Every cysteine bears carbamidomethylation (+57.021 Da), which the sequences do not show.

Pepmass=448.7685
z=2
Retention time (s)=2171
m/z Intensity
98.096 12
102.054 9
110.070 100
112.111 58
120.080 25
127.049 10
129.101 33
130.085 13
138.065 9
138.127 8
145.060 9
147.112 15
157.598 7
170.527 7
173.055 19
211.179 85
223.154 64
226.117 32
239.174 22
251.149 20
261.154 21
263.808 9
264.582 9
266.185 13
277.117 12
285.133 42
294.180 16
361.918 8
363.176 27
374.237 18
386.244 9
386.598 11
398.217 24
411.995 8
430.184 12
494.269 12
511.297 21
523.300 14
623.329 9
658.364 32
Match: (+26)-VLFHLNK
Assignment confidence: good, 85%
Mass error: -6.2 ppm
Intensity explained: 66%
Protein: DUF3037 domain-containing protein (Fjoh_2565, A5FGT2)
Residues: 40-46
Protein's organism: Flavobacterium johnsoniae
Observed mass: 895.522 Da
Residues whose order the peaks leave open: V1-L2
Fragment annotation:
| m/z | ion |
|---|---|
| 147.112 | y(1) |
| 261.154 | y(2) |
| 374.237 | y(3) |
| 511.297 | y(4) |
| 658.364 | y(5) |
| 239.174 | b(2) |
| 386.244 | b(3) |
| 523.300 | b(4) |
| 129.101 | y(1)-H2O |
| 130.085 | y(1)-NH3 |
| 494.269 | y(4)-NH3 |
| 98.096 | a(1) |
| 211.179 | a(2) |
| 223.154 | int HL-CO |
| 251.149 | int HL |
| 285.133 | int FH |
| 398.217 | int LFH |
| 110.070 | H immonium |
| 120.080 | F immonium |

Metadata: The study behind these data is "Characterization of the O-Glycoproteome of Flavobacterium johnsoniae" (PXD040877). The sample was sourced from Flavobacterium johnsoniae UW101. Experimental condition: strain: UW101; material: soluble fraction; extract: SDS-PAGE gel bands, trypsin digest. The protease here was trypsin. Mass spectrometer: Orbitrap Fusion Lumos.